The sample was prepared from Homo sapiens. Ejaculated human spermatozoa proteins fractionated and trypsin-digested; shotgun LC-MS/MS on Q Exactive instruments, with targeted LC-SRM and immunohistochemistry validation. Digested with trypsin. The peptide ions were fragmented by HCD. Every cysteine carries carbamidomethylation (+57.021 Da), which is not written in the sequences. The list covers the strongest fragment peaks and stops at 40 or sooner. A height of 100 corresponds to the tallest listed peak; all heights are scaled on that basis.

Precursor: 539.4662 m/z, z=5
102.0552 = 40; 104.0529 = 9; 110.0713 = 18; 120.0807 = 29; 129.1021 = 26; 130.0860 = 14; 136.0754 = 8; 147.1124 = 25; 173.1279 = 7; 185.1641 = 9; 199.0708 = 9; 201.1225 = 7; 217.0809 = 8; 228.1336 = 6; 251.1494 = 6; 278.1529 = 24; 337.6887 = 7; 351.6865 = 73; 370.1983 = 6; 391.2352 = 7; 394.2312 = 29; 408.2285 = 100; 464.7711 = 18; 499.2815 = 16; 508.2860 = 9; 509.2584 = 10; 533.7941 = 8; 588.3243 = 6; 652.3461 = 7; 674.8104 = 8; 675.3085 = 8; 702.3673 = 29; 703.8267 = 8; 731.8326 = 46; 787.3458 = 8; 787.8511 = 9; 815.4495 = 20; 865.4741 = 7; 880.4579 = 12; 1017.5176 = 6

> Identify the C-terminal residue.
Lysine (K)

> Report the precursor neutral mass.
Mass (neutral) 2692.295 Da, computed as (m/z − 1.00728) × 5.

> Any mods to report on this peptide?
Modifications to report: none.

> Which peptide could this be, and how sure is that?
1. HLHSLNLLSSEGGSDEHDINFLMK (prob. 0.99)

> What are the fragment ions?
102.0552 (immonium E); 104.0529 (immonium M); 110.0713 (immonium H); 120.0807 (immonium F); 129.1021 (y1-H2O); 130.0860 (y1-NH3); 147.1124 (y1); 173.1279 (int(SL-CO)); 199.0708 (int(SE-H2O)); 201.1225 (int(SL)); 217.0809 (int(SE)); 228.1336 (int(LN)); 251.1494 (b2); 278.1529 (y2); 351.6865 (b6^2); 370.1983 (b3-H2O); 391.2352 (y3); 408.2285 (b7^2); 464.7711 (b8^2); 499.2815 (b9-H2O^2); 508.2860 (b9^2); 509.2584 (y8^2); 588.3243 (b5); 652.3461 (y5); 674.8104 (y11^2); 675.3085 (y11^2 M+1); 702.3673 (b6); 731.8326 (y13^2); 787.3458 (y14-H2O^2); 787.8511 (y14-H2O^2 M+1); 815.4495 (b7); 880.4579 (y7); 1017.5176 (y8)

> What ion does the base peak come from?
That peak, m/z 408.2285, is b7^2: the first 7 residues (HLHSLNL), charge 2+.